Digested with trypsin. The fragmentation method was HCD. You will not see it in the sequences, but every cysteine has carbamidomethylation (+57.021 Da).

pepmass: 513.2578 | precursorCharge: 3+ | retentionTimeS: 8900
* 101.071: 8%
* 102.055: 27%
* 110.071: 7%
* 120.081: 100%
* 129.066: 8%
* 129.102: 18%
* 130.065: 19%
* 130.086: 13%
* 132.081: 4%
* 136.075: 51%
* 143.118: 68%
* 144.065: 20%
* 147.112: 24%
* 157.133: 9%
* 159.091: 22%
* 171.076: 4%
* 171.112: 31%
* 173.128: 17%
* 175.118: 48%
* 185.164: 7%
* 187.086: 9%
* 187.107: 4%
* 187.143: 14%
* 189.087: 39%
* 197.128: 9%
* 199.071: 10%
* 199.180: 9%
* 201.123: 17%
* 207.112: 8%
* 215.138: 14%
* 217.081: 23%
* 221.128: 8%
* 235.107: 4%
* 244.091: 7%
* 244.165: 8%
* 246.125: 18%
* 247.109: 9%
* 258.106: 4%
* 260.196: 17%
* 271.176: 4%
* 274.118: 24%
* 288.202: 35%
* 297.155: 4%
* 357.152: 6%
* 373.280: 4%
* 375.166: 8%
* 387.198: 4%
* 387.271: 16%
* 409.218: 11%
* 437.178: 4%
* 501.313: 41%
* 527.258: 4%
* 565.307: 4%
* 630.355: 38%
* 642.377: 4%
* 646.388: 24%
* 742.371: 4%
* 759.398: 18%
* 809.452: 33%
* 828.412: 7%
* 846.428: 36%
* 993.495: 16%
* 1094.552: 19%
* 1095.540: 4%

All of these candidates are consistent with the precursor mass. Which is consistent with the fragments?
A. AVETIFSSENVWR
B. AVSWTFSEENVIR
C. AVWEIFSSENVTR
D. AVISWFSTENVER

AVSWTFSEENVIR (B). Matching the b and y ions to the spectrum gives 2 for A, 10 for B, 2 for C and 2 for D.

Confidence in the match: firm, 99%
Annotated peaks: 102.055 [imm. E] | 120.081 [imm. F] | 143.118 [a(2)] | 159.091 [imm. W] | 171.112 [b(2)] | 175.118 [y(1)] | 187.107 [internal-VS] | 189.087 [internal-SE-CO] | 199.071 [internal-SE-H2O] | 207.112 [internal-FS-CO] | 217.081 [internal-SE] | 235.107 [internal-FS] | 244.091 [internal-EN] | 246.125 [internal-SW-CO] | 271.176 [y(2)-NH3] | 274.118 [internal-SW] | 288.202 [y(2)] | 357.152 [internal-SWT-H2O] | 375.166 [internal-SWT] | 387.271 [y(3)] | 501.313 [y(4)] | 527.258 [b(5)-H2O] | 630.355 [y(5)] | 742.371 [y(6)-NH3] | 759.398 [y(6)] | 828.412 [y(7)-H2O] | 846.428 [y(7)] | 993.495 [y(8)] | 1094.552 [y(9)]